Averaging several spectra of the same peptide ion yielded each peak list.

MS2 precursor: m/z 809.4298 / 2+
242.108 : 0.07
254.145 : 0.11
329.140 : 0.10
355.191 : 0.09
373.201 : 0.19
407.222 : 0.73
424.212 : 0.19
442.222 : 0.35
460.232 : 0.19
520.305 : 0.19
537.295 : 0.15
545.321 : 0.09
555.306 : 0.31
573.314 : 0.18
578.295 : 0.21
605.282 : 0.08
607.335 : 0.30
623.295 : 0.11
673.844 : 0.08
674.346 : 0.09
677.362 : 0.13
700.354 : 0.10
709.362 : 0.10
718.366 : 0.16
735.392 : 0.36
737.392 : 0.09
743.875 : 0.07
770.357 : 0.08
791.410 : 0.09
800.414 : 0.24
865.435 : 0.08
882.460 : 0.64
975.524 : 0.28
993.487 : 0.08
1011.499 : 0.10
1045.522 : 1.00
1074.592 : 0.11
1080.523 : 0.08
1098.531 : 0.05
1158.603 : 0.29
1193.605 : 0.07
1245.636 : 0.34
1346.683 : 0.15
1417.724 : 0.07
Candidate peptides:
1. ISATSIYFQSLPYK	0.99
Modified residues: none | Chemical formula: C77H116N16O22 | Theoretical neutral mass: 1616.8450 Da | Bond coverage: 10 of 13
Peak assignments:
254.145,b3-18
355.191,b4-18
373.201,b4
407.222,y3
424.212,IYF internal
442.222,b5-18
460.232,b5
520.305,y4
545.321,a6
555.306,b6-18
573.314,b6
607.335,y5
673.844,y11(2+)
674.346,y11(2+)+i
700.354,y12-18(2+)
709.362,y12(2+)
718.366,b7-18
735.392,y6
743.875,y13-18(2+)
800.414,p-18(2+)
865.435,b8-18
882.460,y7
993.487,b9-18
1011.499,b9
1045.522,y8
1080.523,b10-18
1098.531,b10
1158.603,y9
1193.605,b11-18
1245.636,y10
1346.683,y11
1417.724,y12

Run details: Derived from Zea mays. Frag. method: CID.